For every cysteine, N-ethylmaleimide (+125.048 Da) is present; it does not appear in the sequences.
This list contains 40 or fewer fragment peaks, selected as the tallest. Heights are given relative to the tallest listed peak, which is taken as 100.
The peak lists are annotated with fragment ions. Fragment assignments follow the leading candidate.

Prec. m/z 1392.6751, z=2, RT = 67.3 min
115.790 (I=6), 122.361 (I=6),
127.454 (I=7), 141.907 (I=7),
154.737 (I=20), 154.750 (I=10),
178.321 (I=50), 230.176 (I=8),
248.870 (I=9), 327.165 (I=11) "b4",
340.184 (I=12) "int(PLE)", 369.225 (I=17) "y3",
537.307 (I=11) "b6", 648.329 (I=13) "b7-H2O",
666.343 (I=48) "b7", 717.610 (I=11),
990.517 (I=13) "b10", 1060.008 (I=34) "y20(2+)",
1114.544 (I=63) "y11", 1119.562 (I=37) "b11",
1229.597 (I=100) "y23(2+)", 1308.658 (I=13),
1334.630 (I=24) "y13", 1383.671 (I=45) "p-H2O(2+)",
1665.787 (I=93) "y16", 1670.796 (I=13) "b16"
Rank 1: APGTPLEPINEPSFGYPTGQSSTSPPR (fairly high, 90%)
Modified residues: none
Formula: C123H186N32O42
Precursor error: -1.6 ppm
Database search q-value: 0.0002
Source protein: BY PROTMAP: gi|647403442|emb|CDR49556.1| RHTO0S28e00342g1_1 [Rhodosporidium toruloides] (FGENESH: predicted gene_5.247, A0A0K3CI09)

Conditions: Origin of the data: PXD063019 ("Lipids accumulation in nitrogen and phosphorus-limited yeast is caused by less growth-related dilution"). The study covers Yarrowia lipolytica and Rhodotorula toruloides. Sample conditions: strain: IFO0880; material: cells; method: label-free data-dependent acquisition, Orbitrap Fusion Lumos. The digesting enzyme was trypsin. The method of fragmentation was HCD.